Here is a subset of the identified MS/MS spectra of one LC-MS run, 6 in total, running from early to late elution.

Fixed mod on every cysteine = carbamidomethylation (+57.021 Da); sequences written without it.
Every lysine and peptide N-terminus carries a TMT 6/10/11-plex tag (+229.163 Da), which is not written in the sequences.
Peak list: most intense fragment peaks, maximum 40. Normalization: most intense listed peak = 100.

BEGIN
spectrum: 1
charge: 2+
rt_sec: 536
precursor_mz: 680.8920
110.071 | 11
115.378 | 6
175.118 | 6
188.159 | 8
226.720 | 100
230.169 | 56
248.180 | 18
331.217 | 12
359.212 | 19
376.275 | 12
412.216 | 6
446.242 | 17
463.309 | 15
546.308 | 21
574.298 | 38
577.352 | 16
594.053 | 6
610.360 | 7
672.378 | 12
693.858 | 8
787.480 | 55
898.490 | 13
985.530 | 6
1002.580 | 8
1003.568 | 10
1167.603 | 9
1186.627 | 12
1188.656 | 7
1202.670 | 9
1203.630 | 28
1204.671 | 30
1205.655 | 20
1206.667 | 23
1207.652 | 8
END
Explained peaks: 376.275 (y1+), 463.309 (y2+), 577.352 (y3+), 787.480 (y5+), 1002.580 (y7+), 359.212 (b1+), 446.242 (b2+), 574.298 (b3+), 898.490 (b6+), 985.530 (b7+), 331.217 (a1+), 546.308 (a3+), 672.378 (prec-NH3++), 412.216 (PLNS internal), 230.169 (whole tag), 1003.568 (y7+ 13C)
Proposed peptide: ESQPLNSK - very strong, 99%
Elemental formula: C53[13C]8H103N13[15N]2O19; Precursor mass error: -5.1 ppm; Share of listed intensity explained: 50%; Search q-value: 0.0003

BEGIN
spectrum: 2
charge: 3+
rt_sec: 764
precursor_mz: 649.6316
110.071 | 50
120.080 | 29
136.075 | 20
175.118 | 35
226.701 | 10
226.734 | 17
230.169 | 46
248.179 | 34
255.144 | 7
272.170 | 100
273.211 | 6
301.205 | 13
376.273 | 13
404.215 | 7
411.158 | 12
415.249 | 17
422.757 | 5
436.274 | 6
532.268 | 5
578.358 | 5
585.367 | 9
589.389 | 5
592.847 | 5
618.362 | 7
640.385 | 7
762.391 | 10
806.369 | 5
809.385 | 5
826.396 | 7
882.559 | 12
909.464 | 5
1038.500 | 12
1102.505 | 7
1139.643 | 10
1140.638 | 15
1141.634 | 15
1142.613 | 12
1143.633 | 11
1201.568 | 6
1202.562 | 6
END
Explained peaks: 175.118 (y1+), 272.170 (y2+), 301.205 (b1+), 826.396 (b6+), 1102.505 (b8+), 255.144 (y2-NH3+), 762.391 (b6-CH4SO+), 909.464 (b7-CH4SO+), 1038.500 (b8-CH4SO+), 1201.568 (b9-CH4SO+), 273.211 (a1+), 436.274 (a2+), 411.158 (HGTD internal), 110.071 (immonium H), 120.080 (immonium F), 136.075 (immonium Y), 230.169 (whole tag), 1202.562 (b9-CH4SO+ 13C)
Proposed peptide: AYGM[Oxidation]SAFEYHGTDPR - strong, 90%
Elemental formula: C83[13C]4H124N21[15N]O27S; Precursor mass error: -5.2 ppm; Share of listed intensity explained: 62%; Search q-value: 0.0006

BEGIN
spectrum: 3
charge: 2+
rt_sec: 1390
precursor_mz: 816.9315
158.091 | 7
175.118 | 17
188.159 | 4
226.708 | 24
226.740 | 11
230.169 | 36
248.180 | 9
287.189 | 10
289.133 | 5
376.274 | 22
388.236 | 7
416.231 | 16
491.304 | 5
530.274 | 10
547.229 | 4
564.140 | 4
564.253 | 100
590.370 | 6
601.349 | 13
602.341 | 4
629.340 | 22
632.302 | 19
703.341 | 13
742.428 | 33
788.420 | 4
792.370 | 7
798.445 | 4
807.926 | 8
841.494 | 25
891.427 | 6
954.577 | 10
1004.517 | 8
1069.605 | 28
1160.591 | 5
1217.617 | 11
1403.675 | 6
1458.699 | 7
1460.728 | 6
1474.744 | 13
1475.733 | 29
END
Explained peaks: 175.118 (y1+), 564.253 (y6+), 792.370 (y8+), 891.427 (y9+), 1004.517 (y10+), 1160.591 (y12+), 1217.617 (y13+), 287.189 (b1+), 416.231 (b2+), 530.274 (b4+), 629.340 (b5+), 742.428 (b6+), 841.494 (b7+), 954.577 (b8+), 1069.605 (b9+), 158.091 (y1-NH3+), 289.133 (y2-NH3+), 547.229 (y6-NH3+), 388.236 (a2+), 601.349 (a5+), 807.926 (prec-H2O++), 230.169 (whole tag)
Proposed peptide: GEGGVLVIDGGGSMR - very strong, 99%
Elemental formula: C65[13C]4H118N19[15N]O23S; Precursor mass error: -1.2 ppm; Share of listed intensity explained: 67%; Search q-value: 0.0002; Protein's organism: Arabidopsis thaliana

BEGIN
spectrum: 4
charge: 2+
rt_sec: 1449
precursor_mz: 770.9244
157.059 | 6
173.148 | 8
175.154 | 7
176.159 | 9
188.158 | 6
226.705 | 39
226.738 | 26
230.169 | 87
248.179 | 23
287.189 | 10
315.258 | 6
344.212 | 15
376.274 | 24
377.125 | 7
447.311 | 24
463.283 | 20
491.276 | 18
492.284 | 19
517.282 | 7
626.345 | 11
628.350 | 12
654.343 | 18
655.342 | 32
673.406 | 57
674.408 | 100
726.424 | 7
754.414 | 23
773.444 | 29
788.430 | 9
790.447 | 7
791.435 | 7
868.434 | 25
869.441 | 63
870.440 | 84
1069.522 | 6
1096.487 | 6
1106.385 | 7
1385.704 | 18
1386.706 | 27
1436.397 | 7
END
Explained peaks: 376.274 (y1+), 447.311 (y2+), 673.406 (y4+), 788.430 (y5+), 287.189 (b1+), 344.212 (b2+), 491.276 (b3+), 654.343 (b4+), 868.434 (b6+), 463.283 (a3+), 626.345 (a4+), 230.169 (whole tag)
Proposed peptide: GGFYVDPEAK - very strong, 99%
Elemental formula: C66[13C]8H111N13[15N]2O20; Precursor mass error: +0.2 ppm; Share of listed intensity explained: 35%; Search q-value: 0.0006

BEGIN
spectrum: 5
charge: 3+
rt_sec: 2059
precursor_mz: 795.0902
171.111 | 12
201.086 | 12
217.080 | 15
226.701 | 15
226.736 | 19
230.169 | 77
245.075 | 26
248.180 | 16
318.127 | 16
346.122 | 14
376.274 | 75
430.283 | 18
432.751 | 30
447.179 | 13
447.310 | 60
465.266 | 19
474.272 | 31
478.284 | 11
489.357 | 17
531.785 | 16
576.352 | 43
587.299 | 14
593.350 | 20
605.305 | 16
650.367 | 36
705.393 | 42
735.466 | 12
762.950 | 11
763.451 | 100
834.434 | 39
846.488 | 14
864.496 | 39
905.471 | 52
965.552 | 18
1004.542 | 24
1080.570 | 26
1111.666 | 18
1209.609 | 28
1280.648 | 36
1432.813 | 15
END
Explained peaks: 376.274 (y1+), 447.310 (y2+), 576.352 (y3+), 705.393 (y4+), 834.434 (y5+), 905.471 (y6+), 1004.542 (y7+), 430.283 (b2+), 593.350 (b3+), 650.367 (b4+), 763.451 (b5+), 864.496 (b6+), 965.552 (b7+), 1080.570 (b8+), 1209.609 (b9+), 1280.648 (b10+), 846.488 (b6-H2O+), 735.466 (a5+), 171.111 (GL internal), 201.086 (EA internal), 217.080 (TD internal), 245.075 (DE internal), 318.127 (TTD internal), 346.122 (TDE internal), 230.169 (whole tag)
Proposed peptide: SIYGLTTDEAVVAEEEAK - very strong, 99%
Elemental formula: C99[13C]8H173N21[15N]2O37; Precursor mass error: -3.5 ppm; Share of listed intensity explained: 77%; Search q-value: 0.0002

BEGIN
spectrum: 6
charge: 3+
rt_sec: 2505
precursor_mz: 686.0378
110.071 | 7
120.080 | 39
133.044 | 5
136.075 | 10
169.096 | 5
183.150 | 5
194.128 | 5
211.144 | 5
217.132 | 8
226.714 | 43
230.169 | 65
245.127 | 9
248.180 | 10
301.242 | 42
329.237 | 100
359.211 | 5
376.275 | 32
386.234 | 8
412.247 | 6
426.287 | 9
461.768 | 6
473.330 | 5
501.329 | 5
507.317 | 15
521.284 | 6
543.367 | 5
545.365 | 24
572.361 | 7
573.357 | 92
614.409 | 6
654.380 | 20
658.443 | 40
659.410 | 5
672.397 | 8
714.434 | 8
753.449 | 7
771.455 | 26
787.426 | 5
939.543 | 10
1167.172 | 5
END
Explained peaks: 376.275 (y1+), 507.317 (y2+), 654.380 (y3+), 753.449 (y4+), 329.237 (b1+), 543.367 (b3+), 714.434 (b5+), 771.455 (b6+), 939.543 (b8+), 301.242 (a1+), 169.096 (PA internal), 120.080 (immonium F), 133.044 (immonium C(cam)), 230.169 (whole tag)
Proposed peptide: VTIGNGPAFGCVFMK - very strong, 99%
Elemental formula: C88[13C]8H152N20[15N]2O23S2; Precursor mass error: -6.6 ppm; Share of listed intensity explained: 52%; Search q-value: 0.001; Protein's organism: Arabidopsis thaliana

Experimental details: Material from Arabidopsis thaliana was analysed. The digestion used trypsin. These are HCD spectra acquired on Q Exactive.